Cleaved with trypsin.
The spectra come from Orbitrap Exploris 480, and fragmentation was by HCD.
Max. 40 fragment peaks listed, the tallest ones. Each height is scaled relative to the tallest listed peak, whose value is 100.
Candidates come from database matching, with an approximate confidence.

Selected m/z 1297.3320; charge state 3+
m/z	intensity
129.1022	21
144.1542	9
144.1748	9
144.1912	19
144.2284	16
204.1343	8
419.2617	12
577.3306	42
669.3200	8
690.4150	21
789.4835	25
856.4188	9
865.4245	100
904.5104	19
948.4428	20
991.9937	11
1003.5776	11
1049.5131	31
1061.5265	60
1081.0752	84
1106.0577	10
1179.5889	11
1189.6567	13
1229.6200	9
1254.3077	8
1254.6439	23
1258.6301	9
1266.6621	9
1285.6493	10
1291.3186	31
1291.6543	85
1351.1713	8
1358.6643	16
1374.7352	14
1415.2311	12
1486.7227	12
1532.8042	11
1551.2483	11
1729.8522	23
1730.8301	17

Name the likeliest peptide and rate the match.
EFRVEASELPAEGAKDPGVDLFSAGQWVDVIGTSKGK - almost certain, 99%

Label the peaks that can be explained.
y1-H2O = 129.1022; y2 = 204.1343; y4 = 419.2617; y6 = 577.3306; y7 = 690.4150; y8 = 789.4835; b16-H2O++ = 856.4188; b16++ = 865.4245; y9 = 904.5104; b8 = 948.4428; b19++ = 991.9937; y10 = 1003.5776; b20++ = 1049.5131; b9 = 1061.5265; y21++ = 1081.0752; b21++ = 1106.0577; b22++ = 1179.5889; y11 = 1189.6567; b11 = 1229.6200; y36+++ = 1254.3077; y36+++ iso1 = 1254.6439; b24++ = 1258.6301; y25++ = 1266.6621; precursor-H2O+++ = 1291.3186; precursor-NH3+++ = 1291.6543; b26++ = 1351.1713; b12 = 1358.6643; y13 = 1374.7352; y28++ = 1415.2311; b14 = 1486.7227; y15 = 1532.8042; b29++ = 1551.2483; b16 = 1729.8522